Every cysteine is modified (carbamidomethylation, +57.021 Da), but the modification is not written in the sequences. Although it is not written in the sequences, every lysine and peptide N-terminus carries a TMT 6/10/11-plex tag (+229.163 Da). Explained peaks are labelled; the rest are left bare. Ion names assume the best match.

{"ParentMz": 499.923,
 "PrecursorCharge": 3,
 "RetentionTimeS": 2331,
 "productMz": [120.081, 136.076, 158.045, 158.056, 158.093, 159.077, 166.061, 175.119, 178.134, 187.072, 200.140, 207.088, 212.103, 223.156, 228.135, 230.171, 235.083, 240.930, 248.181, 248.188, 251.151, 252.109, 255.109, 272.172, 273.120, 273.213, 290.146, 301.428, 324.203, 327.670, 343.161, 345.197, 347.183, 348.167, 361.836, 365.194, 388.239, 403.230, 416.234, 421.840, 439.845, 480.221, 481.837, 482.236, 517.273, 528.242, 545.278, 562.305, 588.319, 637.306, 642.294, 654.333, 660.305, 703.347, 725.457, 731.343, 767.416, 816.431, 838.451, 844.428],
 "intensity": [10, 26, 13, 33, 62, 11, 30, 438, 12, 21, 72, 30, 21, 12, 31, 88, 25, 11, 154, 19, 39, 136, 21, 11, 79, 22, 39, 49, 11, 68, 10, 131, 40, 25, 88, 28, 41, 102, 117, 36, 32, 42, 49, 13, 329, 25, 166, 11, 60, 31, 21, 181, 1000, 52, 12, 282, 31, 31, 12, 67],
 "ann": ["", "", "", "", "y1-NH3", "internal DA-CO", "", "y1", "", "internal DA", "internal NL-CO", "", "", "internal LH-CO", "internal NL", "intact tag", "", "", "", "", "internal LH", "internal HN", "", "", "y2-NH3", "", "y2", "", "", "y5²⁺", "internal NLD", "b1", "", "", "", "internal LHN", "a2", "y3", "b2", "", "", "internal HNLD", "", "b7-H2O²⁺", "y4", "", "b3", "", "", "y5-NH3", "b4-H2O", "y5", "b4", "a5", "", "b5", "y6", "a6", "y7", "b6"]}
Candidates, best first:
  DAEDALHNLDR (0.99)
PTMs: only the fixed ones
Monoisotopic mass: 1496.7422 Da
Cleavages seen: 10 of 10
Precursor neutral mass: 1496.747 Da
Order not fixed by the main ion series: none

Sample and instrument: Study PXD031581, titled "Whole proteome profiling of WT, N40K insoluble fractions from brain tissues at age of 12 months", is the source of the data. Taxonomy: Mus musculus. Insoluble proteome of hippocampus from 12-month-old wild-type and N40K transgenic mice (splicing-related Alzheimer's disease model) was profiled to find protein changes in insoluble fractions. Samples were TMT-multiplexed and fractionated by basic pH reverse-phase chromatography before LC-MS/MS. Conditions of this sample: run type: fraction series; material: hippocampus; time: 12 months of age; extract: RIPA-insoluble fraction (8 M urea, 2% SDS); tmt mix: wild type and N40K transgenic; fraction: 15. The proteins had been digested by trypsin. Instrument: Q Exactive HF; fragmentation: HCD.